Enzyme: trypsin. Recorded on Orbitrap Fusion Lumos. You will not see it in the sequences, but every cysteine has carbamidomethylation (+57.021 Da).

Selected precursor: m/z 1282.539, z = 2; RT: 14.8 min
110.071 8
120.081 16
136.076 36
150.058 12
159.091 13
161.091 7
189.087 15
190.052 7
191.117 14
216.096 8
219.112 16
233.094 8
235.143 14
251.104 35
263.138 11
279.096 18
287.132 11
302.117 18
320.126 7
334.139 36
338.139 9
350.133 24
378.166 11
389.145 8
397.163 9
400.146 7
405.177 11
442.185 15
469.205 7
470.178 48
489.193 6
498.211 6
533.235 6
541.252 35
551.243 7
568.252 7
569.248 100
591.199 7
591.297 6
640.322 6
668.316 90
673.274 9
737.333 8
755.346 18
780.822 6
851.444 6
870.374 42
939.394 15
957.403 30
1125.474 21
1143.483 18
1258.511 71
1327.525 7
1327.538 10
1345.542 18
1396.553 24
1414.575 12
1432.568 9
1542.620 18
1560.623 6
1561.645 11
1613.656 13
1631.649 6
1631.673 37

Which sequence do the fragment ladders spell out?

For precursor m/z 1282.539 and charge 2+: neutral mass 2563.063 Da.

y series, read from the C-terminus, starting from water plus a proton (19.018):
y1 150.058: +131.040 = M
y2 251.104: +101.046 = T
y3 338.139: +87.035 = S
What is left from the last y ion to MH+: 2225.93 = a gap, not read here

b series, read from the N-terminus, beginning at a proton (1.007):
b? 470.178: +469.171 = a gap, not read here
b? 569.248: +99.070 = V
b? 668.316: +99.068 = V
b? 755.346: +87.030 = S
b? 870.374: +115.028 = D
b? 957.403: +87.029 = S
b? 1143.483: +186.080 = W
b? 1258.511: +115.028 = D
b? 1345.542: +87.031 = S
b? 1432.568: +87.026 = S
b? 1560.623: +128.055 = Q
b? 1631.673: +71.050 = A

b 1631.673 plus y 338.139 differs from the neutral mass plus two protons by 595.27 = a gap, not read here

Partial sequence: [469.171]VVSDSWDSSQA[595.27]STM.

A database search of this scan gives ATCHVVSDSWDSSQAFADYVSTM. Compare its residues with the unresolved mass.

ATC[Carbamidomethyl]H weighs 469.174, for the gap of 469.171.
FADYV weighs 595.264, for the gap of 595.27.
Whole peptide: calculated 2563.063 Da, measured 2563.063.

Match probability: 99%
What each peak is:
110.071	imm(H)
120.081	imm(F)
136.076	imm(Y)
150.058	y1
159.091	imm(W)
161.091	ST-28 internal
189.087	ST internal
191.117	AF-28 internal
216.096	SQ internal
219.112	AF internal
233.094	y2-18
235.143	YV-28 internal
251.104	y2
263.138	YV internal
279.096	DY internal
287.132	SQA internal
320.126	y3-18
334.139	FAD internal
338.139	y3
350.133	ADY internal
378.166	DYV internal
389.145	DSW internal
397.163	CHV internal
405.177	AFAD internal
442.185	a4
470.178	b4
498.211	TCHV internal
541.252	a5
551.243	b5-18
569.248	b5
640.322	a6
668.316	b6
673.274	b12^2
737.333	b7-18
755.346	b7
780.822	b14^2
870.374	b8
939.394	b9-18
957.403	b9
1125.474	b10-18
1143.483	b10
1258.511	b11
1327.538	b12-18
1345.542	b12
1414.575	b13-18
1432.568	b13
1542.620	b14-18
1560.623	b14
1613.656	b15-18
1631.673	b15